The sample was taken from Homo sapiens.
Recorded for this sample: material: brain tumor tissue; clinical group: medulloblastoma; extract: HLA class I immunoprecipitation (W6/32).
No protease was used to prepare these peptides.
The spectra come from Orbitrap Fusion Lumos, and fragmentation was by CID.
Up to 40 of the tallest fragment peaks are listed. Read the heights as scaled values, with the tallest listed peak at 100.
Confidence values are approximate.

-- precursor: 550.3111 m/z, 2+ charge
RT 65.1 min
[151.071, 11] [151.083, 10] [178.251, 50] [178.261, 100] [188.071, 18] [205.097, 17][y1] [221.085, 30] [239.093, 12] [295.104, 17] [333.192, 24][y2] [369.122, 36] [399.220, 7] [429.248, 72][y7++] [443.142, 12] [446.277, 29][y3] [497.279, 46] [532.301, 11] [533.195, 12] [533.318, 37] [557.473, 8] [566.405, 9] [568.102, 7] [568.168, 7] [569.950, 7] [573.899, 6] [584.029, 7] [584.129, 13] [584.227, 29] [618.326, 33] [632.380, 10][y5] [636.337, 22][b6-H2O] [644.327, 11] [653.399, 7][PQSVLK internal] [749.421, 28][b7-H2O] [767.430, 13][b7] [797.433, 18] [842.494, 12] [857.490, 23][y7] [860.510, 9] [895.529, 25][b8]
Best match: ELPQSVLKW
Assignment confidence: almost certain
Calculated mass: 1098.6073 Da; Precursor error: +0.3 ppm; Matched intensity: 32%; Protein match: Serine/threonine-protein kinase VRK2 (VRK2, Q86Y07); Position in protein: 270-278; Protein's organism: Homo sapiens